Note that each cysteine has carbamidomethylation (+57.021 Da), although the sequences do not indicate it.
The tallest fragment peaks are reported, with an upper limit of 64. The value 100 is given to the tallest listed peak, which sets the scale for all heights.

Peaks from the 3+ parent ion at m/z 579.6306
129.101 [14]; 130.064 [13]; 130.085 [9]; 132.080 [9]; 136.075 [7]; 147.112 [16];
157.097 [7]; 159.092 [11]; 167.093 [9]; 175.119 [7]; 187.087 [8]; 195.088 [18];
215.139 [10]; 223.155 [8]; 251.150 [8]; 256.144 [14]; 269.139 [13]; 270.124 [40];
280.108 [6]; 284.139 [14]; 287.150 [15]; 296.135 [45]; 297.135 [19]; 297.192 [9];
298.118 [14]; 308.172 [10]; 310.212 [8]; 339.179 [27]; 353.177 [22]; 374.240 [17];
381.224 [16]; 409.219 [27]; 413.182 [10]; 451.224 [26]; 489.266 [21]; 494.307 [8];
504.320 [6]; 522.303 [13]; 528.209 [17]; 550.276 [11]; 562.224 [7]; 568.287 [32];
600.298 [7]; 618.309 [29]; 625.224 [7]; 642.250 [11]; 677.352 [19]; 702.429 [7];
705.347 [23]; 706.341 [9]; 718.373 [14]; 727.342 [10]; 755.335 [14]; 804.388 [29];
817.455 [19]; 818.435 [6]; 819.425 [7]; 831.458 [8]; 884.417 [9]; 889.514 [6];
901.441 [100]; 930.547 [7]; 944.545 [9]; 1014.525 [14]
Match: QWLTGHLPWEDNLK
P(correct): 99%
Theoretical neutral mass: 1735.8682 Da
Precursor mass error: +1.0 ppm
Matched intensity: 66%
Backbone bonds with an ion: 7 of 13
Stretches of unproven order: Q1-H6, N12-L13
Peak identities:
129.10: y(1)-H2O
130.09: y(1)-NH3
147.11: y(1)
159.09: W immonium
167.09: int GH-CO
195.09: int GH
215.14: int LT
223.16: int HL-CO
251.15: int HL
256.14: int PW-CO
284.14: int PW
287.15: a(2)
296.14: int TGH
297.14: b(2)-H2O
298.12: b(2)-NH3
308.17: int GHL
353.18: b(6)-H2O²⁺
374.24: y(3)
409.22: int LTGH
413.18: int PWE
451.22: y(7)²⁺
489.27: y(4)
528.21: int PWED
568.29: b(5)-H2O
600.30: y(5)-H2O
618.31: y(5)
642.25: int PWEDN
705.35: b(6)-H2O
755.34: int PWEDNL
804.39: y(6)
818.44: b(7)-H2O
884.42: y(7)-NH3
901.44: y(7)
1014.53: y(8)

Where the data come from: Sampled organism(s): Homo sapiens. Sample details: clinical group: histologically normal; time: adult; material: CD4+ T cells; extract: basic reversed-phase peptide fractionation; method: basic reversed-phase fractionation, LTQ Orbitrap Elite; fraction: 13. Fragmented using HCD.